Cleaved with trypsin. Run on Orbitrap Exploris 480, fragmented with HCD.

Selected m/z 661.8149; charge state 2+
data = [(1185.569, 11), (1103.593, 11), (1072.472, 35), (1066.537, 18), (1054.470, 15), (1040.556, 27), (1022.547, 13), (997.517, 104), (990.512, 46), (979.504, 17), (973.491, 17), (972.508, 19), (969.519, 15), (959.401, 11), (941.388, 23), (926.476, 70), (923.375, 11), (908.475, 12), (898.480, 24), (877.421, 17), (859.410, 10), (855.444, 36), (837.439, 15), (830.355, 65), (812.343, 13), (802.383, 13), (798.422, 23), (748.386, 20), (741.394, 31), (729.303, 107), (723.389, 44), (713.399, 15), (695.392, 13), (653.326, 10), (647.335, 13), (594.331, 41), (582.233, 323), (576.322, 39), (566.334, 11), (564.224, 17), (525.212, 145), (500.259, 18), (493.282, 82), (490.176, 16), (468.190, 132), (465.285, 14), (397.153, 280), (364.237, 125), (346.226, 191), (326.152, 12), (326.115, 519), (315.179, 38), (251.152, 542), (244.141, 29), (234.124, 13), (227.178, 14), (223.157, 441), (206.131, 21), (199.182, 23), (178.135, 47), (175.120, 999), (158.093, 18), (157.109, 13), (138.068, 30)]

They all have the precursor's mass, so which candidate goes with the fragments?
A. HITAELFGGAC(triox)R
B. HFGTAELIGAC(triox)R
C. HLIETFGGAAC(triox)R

HLIETFGGAAC(triox)R (C). The counts of b and y ions that match are 8 for A, 6 for B and 20 for C.

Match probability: 90%
Ions assigned:
mz,ion
175.12,y1
251.15,b2
326.12,y2
223.16,a2
582.23,y6
397.15,y3
346.23,b3-H2O
525.21,y5
468.19,y4
364.24,b3
729.30,y7
997.52,b10
493.28,b4
926.48,b9
830.36,y8
723.39,b6-H2O
594.33,b5
576.32,b5-H2O
855.44,b8
1072.47,y10
741.39,b6
898.48,a9
199.18,int LI-CO
941.39,y9-H2O
798.42,b7
158.09,y1-NH3
979.50,b10-H2O
969.52,a10
837.44,b8-H2O
1054.47,y10-H2O
713.40,a6
465.29,a4
227.18,int LI
812.34,y8-H2O
157.11,y1-H2O
908.48,b9-H2O
566.33,a5
1185.57,y11
959.40,y9